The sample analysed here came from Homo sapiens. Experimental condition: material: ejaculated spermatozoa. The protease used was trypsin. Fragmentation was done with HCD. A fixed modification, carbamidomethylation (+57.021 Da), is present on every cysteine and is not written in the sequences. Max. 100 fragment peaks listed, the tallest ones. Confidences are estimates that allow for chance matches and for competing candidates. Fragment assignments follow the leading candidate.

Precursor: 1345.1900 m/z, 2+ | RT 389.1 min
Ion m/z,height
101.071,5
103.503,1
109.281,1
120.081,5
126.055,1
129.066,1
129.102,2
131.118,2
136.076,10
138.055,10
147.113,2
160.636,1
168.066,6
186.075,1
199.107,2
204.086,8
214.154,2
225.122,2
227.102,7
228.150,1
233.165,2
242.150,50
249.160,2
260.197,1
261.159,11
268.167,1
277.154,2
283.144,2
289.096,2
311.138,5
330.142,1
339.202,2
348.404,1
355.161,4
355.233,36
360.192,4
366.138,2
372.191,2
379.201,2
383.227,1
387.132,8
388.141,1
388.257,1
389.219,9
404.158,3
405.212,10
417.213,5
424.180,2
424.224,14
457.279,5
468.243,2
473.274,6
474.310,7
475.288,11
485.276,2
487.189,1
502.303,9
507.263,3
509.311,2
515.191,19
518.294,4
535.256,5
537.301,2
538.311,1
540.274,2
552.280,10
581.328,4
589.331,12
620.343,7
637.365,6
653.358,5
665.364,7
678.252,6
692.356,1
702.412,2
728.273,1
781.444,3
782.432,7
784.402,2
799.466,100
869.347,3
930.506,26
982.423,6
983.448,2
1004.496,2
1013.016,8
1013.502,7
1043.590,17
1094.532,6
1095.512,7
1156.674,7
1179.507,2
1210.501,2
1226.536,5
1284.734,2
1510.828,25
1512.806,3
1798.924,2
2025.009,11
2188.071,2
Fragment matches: y1 +K 147.113; y2 +L 260.197; y3 +Q 388.257; y4 +S 475.288; y5 +N 589.331; y6 +I 702.412; y7 +P 799.466; y8 +M 930.506; y9 +L 1043.590; y10 +I 1156.674; y11 +Q 1284.734; y13 +PE 1510.828; y15 +CQ 1798.924; y17 +PE 2025.009; y17++ 1013.016; y18 +Y 2188.071; y18++ 1094.532; b2 +LQ 242.150; b3 +L 355.233; b4 +F 502.303; b5 +Y 665.364; y1-H2O 129.102; y4-H2O 457.279; y7-NH3 782.432; y17-NH3++ 1004.496; b2-NH3 225.122; b4-NH3 485.276; a2 214.154; a4 474.310; internal PE-CO 199.107; internal PE 227.102; internal LF-CO 233.165; internal LF 261.159; internal FY-CO 283.144; internal CQ 289.096; internal FY 311.138; internal NSQ 330.142; internal QPE 355.161; internal PEC 387.132; internal QLF 389.219; internal LFY 424.224; internal PEQI 468.243; internal PECQ 515.191; internal PINSQ 540.274; internal QLFY 552.280; internal PEQIL 581.328; internal PINSQL 653.358; immonium Q 101.071; immonium F 120.081; immonium Y 136.076
Likeliest peptide: LQLFYPECQPEQILMPINSQLK
Est. probability: 99%
Mods: only the fixed ones | Chemical formula: C122H193N29O35S2 | Share of listed intensity explained: 75% | Bond coverage: 17 of 21 | Protein: Nuclear pore membrane glycoprotein 210-like (NUP210L, Q5VU65) | Location: 1290-1311 | Precursor neutral mass: 2688.365 Da | Order not shown by the fragments: L1-Q2, P6-E7, C8-Q9, P10-E11